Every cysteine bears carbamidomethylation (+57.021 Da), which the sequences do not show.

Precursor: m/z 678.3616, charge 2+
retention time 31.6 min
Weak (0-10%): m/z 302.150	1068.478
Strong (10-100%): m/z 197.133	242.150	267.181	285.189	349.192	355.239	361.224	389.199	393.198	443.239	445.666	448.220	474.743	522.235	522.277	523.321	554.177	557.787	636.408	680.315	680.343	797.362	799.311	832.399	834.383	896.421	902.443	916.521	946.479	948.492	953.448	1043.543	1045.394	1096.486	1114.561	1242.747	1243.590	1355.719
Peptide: LGAAPLIEDN[Deamidated]SVR, probability 98%
Theoretical neutral mass: 1354.7092 Da | Precursor mass error: -0.4 ppm | Bonds covered: 6 of 12 | From protein: TonB-dependent receptor (CCNA_01203, A0A0H3C6R8) | Species: Caulobacter vibrioides | Neutral mass: 1354.709 Da | Order not fixed by the main ion series: L1-A3, E8-N10, S11-R13
Assigned peaks:
242.150,b3
361.224,y3
522.277,y9 2+
523.321,b6
557.787,y10 2+
636.408,b7
946.479,y8
1043.543,y9
1114.561,y10
1355.719,precursor

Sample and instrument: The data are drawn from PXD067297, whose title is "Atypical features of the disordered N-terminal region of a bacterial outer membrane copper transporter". This sample is of Caulobacter vibrioides NA1000 origin. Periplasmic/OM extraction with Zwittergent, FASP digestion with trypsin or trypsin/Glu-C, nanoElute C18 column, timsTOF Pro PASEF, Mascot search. Enzyme used for proteolysis: trypsin. Instrument: timsTOF Pro.